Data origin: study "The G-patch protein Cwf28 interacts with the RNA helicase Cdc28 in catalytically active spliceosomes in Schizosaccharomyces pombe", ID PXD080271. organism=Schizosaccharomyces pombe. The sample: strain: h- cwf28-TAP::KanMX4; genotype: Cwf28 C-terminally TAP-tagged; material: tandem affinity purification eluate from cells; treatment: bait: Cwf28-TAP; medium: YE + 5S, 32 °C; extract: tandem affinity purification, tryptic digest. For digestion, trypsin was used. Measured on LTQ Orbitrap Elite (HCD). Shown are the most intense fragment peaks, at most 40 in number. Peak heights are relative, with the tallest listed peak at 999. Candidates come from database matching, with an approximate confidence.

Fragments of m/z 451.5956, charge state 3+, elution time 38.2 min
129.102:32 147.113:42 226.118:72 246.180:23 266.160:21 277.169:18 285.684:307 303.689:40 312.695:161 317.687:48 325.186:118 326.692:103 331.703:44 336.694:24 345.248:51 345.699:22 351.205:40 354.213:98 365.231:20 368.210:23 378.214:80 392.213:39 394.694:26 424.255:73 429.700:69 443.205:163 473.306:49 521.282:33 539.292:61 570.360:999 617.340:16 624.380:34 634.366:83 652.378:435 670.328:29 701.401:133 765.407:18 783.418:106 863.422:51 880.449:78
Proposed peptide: KHVSSLMPQVVK
Certainty: 0.99
Mods: none
Monoisotopic mass: 1351.7646 Da
Bond coverage: 9 of 11
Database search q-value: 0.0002
From protein: Pre-mRNA-splicing factor cwf4 (cwf4, P87312)
Protein's organism: Schizosaccharomyces pombe
Precursor neutral mass: 1351.765 Da
Order taken from the database: K1-H2
Peak annotations: 570.360 [y5] | 652.378 [b6] | 285.684 [y5²⁺] | 701.401 [y6] | 325.186 [int. PQV] | 783.418 [b7] | 326.692 [b6²⁺] | 634.366 [b6-H2O] | 424.255 [int. PQVV] | 226.118 [int. PQ] | 539.292 [b5] | 345.248 [y3] | 473.306 [y4] | 317.687 [b6-H2O²⁺] | 147.113 [y1] | 351.205 [y6²⁺] | 392.213 [b7²⁺] | 624.380 [a6] | 521.282 [b5-H2O] | 129.102 [y1-H2O] | 246.180 [y2] | 266.160 [b2] | 365.231 [b3] | 765.407 [b7-H2O] | 277.169 [y5-NH3²⁺]